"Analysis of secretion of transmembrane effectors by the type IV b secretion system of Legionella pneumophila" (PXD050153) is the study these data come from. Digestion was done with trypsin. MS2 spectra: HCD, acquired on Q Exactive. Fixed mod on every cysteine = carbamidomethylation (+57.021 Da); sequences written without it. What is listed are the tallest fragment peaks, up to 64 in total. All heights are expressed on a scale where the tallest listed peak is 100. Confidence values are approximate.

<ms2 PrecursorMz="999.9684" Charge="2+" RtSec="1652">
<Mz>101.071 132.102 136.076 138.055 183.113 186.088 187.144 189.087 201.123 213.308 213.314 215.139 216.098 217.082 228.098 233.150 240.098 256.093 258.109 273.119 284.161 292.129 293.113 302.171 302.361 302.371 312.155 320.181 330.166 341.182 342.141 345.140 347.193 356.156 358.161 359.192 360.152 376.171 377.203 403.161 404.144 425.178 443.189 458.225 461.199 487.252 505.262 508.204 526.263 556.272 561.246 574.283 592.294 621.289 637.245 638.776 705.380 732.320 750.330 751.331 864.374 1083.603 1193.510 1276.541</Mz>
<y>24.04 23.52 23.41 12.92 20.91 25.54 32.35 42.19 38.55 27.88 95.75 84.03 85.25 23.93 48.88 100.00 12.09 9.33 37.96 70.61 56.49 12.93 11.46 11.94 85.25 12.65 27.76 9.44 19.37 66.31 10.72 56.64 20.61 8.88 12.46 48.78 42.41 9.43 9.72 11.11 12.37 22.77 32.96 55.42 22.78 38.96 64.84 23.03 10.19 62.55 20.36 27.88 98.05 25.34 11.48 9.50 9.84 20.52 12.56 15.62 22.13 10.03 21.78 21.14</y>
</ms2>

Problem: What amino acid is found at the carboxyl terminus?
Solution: L/I, that is, leucine or isoleucine.

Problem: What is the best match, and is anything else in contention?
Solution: LSEQYENSNQTLSQGSTL
Posterior probability: 0.99

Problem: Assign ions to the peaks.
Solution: 101.071 immonium Q, 132.102 y1, 136.076 immonium Y, 183.113 b2-H2O, 186.088 internal-QG, 189.087 internal-ST, 201.123 b2, 215.139 y2-H2O, 216.098 internal-SQ, 217.082 internal-SE, 233.150 y2, 240.098 internal-EQ-H2O, 258.109 internal-EQ, 273.119 internal-SQG, 292.129 internal-QY, 293.113 internal-YE, 302.171 a3, 312.155 b3-H2O, 320.181 y3, 330.166 b3, 345.140 internal-SEQ, 359.192 y4-H2O, 360.152 internal-SQGS, 377.203 y4, 458.225 b4, 487.252 y5-H2O, 505.262 y5, 508.204 internal-SEQY, 574.283 y6-H2O, 592.294 y6, 621.289 b5, 705.380 y7, 732.320 b6-H2O, 750.330 b6, 864.374 b7, 1193.510 b10, 1276.541 b11-H2O

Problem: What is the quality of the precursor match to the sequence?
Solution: Theoretical m/z 999.9662; mass error +2.2 ppm.

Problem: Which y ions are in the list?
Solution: y1, y2, y3, y4, y5, y6 and y7.